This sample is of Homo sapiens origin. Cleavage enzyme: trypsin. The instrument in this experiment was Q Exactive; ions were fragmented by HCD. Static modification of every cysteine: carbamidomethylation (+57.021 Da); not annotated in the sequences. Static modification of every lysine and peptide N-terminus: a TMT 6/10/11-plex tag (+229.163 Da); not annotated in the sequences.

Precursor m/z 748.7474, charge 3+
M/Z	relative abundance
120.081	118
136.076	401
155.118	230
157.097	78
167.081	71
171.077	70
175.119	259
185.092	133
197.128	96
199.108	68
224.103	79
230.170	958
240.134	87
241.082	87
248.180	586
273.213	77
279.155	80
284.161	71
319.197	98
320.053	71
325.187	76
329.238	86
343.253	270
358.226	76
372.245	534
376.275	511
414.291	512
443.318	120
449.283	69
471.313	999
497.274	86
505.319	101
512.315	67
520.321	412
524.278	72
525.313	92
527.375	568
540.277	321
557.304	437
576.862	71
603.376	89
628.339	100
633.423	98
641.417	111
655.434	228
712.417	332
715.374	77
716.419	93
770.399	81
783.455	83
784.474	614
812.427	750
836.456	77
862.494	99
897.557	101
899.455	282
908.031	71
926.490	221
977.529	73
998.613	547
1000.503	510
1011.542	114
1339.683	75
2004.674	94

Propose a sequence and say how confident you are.
#1 LAIQEIM[Oxidation]SLTSPSAPPTSR (confidence 0.90)

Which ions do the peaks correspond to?
y(1)+ (175.12); tag ion (230.17); y(5)++ (279.16); b(1)+ (343.25); b(2)+ (414.29); b(3)+ (527.38); y(5)-NH3+ (540.28); y(5)+ (557.30); y(6)+ (628.34); b(4)+ (655.43); y(7)+ (715.37); b(5)+ (784.47); y(8)+ (812.43); b(6)+ (897.56); y(9)+ (899.46); y(10)+ (1000.50)